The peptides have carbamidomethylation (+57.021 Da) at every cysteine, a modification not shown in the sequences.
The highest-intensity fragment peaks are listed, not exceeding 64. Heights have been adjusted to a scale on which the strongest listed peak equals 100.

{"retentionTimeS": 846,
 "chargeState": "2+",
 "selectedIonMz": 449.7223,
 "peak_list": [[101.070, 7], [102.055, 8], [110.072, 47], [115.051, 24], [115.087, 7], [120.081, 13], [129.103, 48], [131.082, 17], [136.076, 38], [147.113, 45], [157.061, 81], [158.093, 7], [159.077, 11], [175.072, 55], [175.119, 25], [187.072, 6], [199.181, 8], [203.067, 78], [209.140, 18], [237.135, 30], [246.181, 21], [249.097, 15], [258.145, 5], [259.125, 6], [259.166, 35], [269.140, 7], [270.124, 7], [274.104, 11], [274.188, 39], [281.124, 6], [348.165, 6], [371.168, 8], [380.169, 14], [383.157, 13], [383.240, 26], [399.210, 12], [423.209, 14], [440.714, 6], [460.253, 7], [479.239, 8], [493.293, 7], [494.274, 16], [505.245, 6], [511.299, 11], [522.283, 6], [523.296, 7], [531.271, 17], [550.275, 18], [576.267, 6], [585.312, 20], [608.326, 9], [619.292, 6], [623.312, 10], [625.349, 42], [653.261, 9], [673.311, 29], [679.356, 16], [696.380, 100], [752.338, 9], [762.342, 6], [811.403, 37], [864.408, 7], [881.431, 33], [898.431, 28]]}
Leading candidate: DSQGQVHK (75%) / DSQGQHVK (20%)
These differ by one swap of neighbours.
Observed mass: 897.430 Da
Matched peaks (first sequence):
101.070 → immonium Q
110.072 → immonium H
129.103 → y1-H2O
147.113 → y1
175.072 → a2
203.067 → b2
383.240 → y3
440.714 → precursor-H2O++
494.274 → y4-NH3
511.299 → y4
679.356 → y6-NH3
696.380 → y6
752.338 → b7

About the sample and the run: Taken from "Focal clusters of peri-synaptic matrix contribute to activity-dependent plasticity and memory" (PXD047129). Sample source (organism): Mus musculus. The protease used was trypsin. Instrument = Q Exactive HF.